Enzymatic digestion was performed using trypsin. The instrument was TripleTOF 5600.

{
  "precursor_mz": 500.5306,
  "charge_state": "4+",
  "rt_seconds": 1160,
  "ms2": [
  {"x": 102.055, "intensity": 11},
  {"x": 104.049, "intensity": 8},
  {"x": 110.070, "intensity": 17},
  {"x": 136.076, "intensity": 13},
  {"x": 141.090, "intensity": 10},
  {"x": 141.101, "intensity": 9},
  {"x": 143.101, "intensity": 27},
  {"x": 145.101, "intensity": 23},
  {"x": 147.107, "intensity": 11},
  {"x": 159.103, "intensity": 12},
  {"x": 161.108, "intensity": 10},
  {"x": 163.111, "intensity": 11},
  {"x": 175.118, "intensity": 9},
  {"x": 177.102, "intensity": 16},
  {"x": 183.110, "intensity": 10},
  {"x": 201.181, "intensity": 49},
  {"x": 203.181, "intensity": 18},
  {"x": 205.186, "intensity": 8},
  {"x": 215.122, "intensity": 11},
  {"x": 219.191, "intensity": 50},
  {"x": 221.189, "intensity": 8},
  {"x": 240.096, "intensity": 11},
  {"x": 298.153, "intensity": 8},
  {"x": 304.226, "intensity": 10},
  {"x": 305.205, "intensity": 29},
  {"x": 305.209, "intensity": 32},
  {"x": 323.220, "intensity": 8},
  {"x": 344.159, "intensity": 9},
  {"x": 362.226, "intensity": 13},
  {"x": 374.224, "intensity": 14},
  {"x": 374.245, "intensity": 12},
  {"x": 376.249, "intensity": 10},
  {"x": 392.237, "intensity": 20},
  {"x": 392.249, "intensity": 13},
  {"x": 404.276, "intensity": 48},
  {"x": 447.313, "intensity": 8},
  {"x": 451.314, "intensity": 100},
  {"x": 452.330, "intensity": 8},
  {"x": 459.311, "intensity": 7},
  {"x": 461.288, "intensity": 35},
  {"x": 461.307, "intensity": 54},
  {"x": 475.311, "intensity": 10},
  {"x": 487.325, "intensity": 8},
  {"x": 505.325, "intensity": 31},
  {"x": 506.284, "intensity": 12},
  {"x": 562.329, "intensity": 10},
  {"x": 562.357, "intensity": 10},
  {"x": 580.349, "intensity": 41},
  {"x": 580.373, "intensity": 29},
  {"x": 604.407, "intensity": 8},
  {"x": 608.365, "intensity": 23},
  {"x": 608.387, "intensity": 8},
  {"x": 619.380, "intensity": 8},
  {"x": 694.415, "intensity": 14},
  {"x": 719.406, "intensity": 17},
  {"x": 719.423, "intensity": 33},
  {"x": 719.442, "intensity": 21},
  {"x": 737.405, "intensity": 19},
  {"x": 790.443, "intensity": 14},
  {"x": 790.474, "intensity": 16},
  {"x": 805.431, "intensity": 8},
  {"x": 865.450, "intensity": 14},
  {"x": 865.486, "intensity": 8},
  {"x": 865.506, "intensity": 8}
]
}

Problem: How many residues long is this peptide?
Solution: 12 residues in total.

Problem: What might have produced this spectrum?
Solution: [+304.2054]-VGFEQVVNQNEK[+304.2054] (very strong, 99%)

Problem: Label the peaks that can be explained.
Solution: 102.06 [imm E], 305.21 [tag ion], 404.28 [b1], 451.31 [y1], 580.35 [y2], 580.37 [a3], 608.37 [b3], 719.41 [b4-H2O], 737.41 [b4], 805.43 [y4-NH3], 865.45 [b5]

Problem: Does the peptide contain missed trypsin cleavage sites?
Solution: None.

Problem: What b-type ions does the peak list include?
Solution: b1, b3, b4 and b5.

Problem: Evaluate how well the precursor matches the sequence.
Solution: The calculated value is m/z 500.5322, and the resulting error is -3.1 ppm.

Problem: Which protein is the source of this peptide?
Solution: AB hydrolase-1 domain-containing protein (Ahy_B04g072242, A0A444ZMU5), residues 102 to 113.